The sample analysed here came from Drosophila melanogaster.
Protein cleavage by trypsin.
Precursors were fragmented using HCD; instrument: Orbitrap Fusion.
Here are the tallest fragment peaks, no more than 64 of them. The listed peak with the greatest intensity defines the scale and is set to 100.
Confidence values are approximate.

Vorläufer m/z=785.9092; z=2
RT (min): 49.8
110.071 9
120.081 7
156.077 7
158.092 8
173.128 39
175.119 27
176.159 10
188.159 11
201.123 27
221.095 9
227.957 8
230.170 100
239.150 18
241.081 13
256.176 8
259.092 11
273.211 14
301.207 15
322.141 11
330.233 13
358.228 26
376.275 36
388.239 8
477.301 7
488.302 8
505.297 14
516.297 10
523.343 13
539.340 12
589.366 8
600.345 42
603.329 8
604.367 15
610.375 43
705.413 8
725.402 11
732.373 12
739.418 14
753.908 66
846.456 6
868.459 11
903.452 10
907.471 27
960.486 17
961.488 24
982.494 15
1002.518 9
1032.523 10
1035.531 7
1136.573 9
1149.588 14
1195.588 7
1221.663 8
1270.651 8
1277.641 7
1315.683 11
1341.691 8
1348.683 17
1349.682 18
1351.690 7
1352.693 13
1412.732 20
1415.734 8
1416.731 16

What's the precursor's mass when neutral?
By the relation M = (m/z − 1.00728) × 2, M is 1569.804 Da.

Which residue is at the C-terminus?
R, that is, arginine.

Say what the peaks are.
175.119	y1 +R
358.228	b1 +[+229.1629]-Q
505.297	b2 +F
604.367	b3 +V
705.413	b4 +T
907.471	b6 +SD
1035.531	b8 +AG
1136.573	b9 +T
158.092	y1-NH3
600.345	y6-CH4SO
903.452	y9-CH4SO
1002.518	y10-CH4SO
1149.588	y11-CH4SO
961.488	b7-NH3
330.233	a1
477.301	a2
753.908	p-CH4SO++
120.081	immonium F
230.170	intact tag

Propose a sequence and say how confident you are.
- [+229.1629]-QFVTSDAGTIM[+15.9949]R	0.99

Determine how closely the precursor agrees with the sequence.
Calculation gives m/z 785.9085, hence an error of +0.9 ppm.

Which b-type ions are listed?
b1, b2, b3, b4, b6, b8 and b9.

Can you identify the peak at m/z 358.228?
m/z 358.228 corresponds to b1, i.e. the first residue (Q), charge 1+.